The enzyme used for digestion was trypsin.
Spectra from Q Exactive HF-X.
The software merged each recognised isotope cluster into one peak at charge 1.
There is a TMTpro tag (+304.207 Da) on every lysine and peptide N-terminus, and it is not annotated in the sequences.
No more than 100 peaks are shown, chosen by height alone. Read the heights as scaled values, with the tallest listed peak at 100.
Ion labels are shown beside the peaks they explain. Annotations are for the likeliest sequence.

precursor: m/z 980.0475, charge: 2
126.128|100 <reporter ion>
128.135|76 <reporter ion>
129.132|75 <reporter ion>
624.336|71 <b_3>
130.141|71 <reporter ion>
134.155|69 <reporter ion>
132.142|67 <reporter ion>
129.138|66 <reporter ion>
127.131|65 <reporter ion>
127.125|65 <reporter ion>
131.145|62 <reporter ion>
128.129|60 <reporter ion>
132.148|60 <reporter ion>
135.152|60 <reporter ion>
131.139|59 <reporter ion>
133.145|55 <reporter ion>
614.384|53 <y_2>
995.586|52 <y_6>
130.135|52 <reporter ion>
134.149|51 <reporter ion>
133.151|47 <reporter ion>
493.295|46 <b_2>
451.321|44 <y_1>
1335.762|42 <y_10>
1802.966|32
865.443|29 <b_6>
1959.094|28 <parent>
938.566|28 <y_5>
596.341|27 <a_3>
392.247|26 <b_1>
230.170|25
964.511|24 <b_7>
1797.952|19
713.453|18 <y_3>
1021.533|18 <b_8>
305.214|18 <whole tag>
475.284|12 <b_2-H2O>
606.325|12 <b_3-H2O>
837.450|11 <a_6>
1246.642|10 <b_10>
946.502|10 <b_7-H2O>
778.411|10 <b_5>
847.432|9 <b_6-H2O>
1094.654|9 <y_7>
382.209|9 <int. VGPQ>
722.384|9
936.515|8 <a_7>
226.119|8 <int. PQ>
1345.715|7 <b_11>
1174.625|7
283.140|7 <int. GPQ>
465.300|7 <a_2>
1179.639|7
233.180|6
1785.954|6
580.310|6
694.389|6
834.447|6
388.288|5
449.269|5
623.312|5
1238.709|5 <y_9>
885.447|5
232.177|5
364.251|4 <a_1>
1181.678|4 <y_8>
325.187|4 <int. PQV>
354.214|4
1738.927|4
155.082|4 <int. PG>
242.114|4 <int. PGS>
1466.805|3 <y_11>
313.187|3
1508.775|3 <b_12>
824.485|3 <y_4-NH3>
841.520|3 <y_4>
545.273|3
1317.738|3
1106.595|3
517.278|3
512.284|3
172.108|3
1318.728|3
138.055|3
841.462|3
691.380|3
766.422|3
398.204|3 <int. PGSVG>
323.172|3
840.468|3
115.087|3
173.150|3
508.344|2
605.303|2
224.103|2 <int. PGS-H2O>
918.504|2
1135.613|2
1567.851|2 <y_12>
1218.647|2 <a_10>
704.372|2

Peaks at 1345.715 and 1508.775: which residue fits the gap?
A gap of 163.060 fits tyrosine (Y), residue mass 163.063.

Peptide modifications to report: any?
No, none.

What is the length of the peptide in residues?
It has 13 residues.

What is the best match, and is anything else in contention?
STMPGSVGPQVYK [99%]

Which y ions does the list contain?
y1, y2, y3, y4, y5, y6, y7, y8, y9, y10, y11 and y12.

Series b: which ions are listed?
b1, b2, b3, b5, b6, b7, b8, b10, b11 and b12.